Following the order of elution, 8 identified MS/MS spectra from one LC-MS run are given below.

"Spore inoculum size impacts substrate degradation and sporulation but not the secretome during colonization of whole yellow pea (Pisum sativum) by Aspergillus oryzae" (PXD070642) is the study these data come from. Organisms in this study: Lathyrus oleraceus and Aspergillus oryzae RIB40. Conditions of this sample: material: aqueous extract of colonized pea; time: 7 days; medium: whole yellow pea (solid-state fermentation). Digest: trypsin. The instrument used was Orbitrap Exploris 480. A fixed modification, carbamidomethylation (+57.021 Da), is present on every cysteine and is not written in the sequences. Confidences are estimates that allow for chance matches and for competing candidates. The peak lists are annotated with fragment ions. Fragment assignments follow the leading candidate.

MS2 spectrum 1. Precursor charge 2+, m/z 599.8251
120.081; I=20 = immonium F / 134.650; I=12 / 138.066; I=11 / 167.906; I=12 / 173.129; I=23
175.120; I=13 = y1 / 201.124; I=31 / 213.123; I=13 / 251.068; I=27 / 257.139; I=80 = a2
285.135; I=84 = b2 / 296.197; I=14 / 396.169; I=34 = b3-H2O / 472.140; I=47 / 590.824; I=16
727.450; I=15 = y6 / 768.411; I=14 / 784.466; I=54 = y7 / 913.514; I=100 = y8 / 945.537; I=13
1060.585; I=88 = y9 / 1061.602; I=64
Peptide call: HFEGPTLLQR picked at isotope +1 (confidence 99%)
Molecular formula: C54H84N16O15
Intensity explained: 62%
Observed mass: 1197.636 Da (M+1 peak)

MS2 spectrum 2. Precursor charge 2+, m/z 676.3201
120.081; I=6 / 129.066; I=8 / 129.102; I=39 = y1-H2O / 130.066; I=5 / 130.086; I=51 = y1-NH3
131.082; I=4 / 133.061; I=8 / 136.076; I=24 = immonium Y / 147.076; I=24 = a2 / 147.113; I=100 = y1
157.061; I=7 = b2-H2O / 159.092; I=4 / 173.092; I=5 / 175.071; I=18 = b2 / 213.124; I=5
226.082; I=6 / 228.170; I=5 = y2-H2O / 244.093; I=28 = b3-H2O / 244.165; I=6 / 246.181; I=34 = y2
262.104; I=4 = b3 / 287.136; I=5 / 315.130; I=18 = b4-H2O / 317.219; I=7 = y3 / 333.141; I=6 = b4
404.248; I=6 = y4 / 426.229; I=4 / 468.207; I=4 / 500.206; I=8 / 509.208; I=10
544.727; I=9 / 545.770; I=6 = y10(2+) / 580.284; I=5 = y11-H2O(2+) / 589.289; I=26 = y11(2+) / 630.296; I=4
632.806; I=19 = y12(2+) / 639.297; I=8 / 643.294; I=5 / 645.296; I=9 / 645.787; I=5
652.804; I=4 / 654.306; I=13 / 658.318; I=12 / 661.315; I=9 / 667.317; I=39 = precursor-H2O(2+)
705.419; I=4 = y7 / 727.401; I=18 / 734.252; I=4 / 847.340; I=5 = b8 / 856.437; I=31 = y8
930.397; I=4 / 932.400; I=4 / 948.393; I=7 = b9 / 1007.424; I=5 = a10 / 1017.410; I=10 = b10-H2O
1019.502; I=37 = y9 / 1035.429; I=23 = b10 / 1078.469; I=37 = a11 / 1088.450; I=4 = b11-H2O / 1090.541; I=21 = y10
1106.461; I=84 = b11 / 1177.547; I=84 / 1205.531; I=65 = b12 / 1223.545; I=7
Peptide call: SSSAYESLTSAVK and a sodium ion in place of a proton (+21.982 Da), position not fixed by the fragments (confidence 90%)
Observed mass: 1350.626 Da

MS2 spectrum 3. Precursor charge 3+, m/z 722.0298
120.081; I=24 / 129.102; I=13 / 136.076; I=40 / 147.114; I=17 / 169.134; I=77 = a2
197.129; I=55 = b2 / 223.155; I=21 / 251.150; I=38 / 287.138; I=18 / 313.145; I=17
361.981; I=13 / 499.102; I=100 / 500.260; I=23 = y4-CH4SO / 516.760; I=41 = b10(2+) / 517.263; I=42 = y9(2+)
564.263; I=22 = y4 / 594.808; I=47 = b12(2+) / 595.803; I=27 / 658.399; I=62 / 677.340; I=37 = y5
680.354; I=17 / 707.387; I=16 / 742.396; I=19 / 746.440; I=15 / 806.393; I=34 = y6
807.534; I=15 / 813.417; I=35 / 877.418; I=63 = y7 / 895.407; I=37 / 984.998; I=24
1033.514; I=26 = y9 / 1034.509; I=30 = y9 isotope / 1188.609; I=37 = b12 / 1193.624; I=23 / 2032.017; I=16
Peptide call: PVVQIGHEGDVGVAEIQNM[+15.9949]R (confidence 90%)
Molecular formula: C91H150N28O31S
Intensity explained: 47%
Observed mass: 2163.068 Da

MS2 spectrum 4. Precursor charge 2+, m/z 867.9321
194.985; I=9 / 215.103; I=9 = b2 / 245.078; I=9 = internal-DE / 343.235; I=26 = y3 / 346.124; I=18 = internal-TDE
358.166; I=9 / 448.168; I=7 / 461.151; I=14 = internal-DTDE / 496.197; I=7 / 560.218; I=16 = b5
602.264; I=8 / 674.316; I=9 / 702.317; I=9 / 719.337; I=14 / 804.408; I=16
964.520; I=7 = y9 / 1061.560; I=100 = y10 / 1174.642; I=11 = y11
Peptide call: VDTDEIPSGYNTVPVK picked at isotope +1 (confidence 90%)
Molecular formula: C76H120N18O28
Intensity explained: 71%
Observed mass: 1733.850 Da (M+1 peak)

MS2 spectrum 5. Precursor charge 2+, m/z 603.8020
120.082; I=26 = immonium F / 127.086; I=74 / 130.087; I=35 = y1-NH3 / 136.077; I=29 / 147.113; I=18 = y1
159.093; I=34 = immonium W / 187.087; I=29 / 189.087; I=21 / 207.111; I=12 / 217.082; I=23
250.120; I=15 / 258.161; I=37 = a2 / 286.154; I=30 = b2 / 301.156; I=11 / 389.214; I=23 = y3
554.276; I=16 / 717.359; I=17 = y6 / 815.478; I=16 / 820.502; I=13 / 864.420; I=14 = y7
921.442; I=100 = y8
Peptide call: VWGFNDVNQK (confidence 99%)
Molecular formula: C55H79N15O16
Intensity explained: 56%
Observed mass: 1205.589 Da

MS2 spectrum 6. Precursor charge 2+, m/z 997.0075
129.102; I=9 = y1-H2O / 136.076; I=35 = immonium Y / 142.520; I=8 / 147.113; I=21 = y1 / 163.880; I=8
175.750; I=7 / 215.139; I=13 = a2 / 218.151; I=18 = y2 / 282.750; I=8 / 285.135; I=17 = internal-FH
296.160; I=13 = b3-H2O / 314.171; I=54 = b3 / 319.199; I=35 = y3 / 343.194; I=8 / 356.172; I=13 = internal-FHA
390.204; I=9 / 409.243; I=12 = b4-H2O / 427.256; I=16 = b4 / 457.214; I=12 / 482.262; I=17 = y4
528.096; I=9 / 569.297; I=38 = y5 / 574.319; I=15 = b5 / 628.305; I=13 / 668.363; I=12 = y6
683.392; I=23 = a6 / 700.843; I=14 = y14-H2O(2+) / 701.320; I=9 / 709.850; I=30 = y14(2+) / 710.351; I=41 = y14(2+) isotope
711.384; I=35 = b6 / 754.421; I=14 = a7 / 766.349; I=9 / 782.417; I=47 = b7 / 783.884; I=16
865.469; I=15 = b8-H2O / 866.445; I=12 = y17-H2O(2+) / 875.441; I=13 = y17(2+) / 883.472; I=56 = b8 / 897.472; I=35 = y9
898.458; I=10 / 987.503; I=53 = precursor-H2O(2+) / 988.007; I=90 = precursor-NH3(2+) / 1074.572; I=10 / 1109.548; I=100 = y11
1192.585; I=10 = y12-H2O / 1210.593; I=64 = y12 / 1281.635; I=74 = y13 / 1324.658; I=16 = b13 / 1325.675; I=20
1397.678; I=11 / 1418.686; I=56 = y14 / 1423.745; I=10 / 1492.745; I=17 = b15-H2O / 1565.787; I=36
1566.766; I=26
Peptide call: EIAIFHATPDTGAVSYTAK picked at isotope +1 (confidence 99%)
Molecular formula: C90H138N22O29
Intensity explained: 83%
Observed mass: 1992.000 Da (M+1 peak)

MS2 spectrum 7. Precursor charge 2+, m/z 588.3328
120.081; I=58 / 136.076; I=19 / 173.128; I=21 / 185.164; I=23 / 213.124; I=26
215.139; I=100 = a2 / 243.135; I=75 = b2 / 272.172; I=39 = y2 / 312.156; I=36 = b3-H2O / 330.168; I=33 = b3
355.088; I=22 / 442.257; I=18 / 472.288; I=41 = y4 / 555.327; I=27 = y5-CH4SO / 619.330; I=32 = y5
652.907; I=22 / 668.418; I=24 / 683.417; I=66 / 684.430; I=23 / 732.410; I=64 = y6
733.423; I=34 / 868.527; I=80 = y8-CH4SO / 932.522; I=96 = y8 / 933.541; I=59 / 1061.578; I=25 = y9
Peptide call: IESILM[+15.9949]SLPR picked at isotope +1 (confidence 99%)
Molecular formula: C51H91N13O16S
Intensity explained: 61%
Observed mass: 1174.651 Da (M+1 peak)

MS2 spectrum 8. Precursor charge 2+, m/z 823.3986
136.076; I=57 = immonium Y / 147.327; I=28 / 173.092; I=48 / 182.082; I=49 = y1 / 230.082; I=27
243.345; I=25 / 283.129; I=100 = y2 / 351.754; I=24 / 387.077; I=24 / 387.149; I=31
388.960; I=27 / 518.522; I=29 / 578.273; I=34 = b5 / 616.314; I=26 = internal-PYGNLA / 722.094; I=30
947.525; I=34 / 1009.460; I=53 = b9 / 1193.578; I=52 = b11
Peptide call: YM[+15.9949]GPLPYGNLAVATY (confidence 85%); else other (confidence 15%)
Molecular formula: C77H112N16O22S
Intensity explained: 53%
Observed mass: 1644.783 Da